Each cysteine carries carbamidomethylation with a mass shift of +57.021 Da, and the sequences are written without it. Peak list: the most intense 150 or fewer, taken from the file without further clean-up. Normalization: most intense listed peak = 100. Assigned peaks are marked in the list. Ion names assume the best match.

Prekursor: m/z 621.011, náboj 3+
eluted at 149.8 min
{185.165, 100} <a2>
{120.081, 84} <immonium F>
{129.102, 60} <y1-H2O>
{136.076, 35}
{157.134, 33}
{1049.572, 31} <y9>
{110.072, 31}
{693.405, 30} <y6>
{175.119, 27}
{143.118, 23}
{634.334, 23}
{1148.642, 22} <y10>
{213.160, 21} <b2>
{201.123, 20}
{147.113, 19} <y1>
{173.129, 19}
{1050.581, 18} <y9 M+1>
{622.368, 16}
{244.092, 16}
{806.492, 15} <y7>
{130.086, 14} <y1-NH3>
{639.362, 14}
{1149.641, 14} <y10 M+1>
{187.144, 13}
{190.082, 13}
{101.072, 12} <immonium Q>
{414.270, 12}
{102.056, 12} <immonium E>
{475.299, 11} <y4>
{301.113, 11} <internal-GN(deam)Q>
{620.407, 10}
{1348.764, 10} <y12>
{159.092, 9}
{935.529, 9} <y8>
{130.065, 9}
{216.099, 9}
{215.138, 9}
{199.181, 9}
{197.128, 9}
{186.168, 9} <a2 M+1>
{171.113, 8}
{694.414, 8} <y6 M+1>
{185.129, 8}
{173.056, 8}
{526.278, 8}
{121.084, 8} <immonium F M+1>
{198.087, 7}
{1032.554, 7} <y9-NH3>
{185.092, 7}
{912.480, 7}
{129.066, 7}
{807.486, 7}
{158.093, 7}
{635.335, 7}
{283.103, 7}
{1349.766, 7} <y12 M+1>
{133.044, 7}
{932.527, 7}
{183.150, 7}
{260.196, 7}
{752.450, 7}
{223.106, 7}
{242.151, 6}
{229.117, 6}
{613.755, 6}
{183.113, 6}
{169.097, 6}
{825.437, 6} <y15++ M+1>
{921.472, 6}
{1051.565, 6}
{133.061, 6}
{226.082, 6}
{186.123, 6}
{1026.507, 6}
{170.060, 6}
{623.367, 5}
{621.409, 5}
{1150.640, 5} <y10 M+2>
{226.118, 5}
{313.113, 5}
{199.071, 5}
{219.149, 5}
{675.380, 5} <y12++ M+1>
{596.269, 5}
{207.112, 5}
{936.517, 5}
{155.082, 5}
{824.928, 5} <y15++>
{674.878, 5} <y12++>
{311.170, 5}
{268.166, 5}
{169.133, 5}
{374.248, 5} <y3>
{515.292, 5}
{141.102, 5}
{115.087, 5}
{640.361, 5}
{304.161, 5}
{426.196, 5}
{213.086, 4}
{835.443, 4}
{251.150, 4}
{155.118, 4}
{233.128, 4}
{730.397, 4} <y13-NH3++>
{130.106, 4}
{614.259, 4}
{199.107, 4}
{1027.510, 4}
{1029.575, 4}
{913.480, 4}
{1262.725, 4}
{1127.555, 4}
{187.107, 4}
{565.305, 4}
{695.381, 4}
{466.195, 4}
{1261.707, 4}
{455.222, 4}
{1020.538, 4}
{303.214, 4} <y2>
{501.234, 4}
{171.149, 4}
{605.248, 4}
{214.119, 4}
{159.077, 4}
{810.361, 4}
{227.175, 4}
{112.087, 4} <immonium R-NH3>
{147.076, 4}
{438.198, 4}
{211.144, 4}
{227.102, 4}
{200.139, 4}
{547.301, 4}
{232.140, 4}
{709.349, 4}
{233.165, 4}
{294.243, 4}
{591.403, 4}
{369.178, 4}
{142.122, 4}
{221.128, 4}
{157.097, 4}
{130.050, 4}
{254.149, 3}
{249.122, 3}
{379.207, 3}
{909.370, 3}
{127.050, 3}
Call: VIGN(deam)QSLVNELAFTARK (0.60); VIGNQ(deam)SLVNELAFTARK (0.40)
The site of the modification is ambiguous.

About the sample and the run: The analysed material came from Homo sapiens. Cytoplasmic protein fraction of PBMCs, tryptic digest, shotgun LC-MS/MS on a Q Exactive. Peptides were produced with trypsin as the protease. Note that fragmentation was by HCD.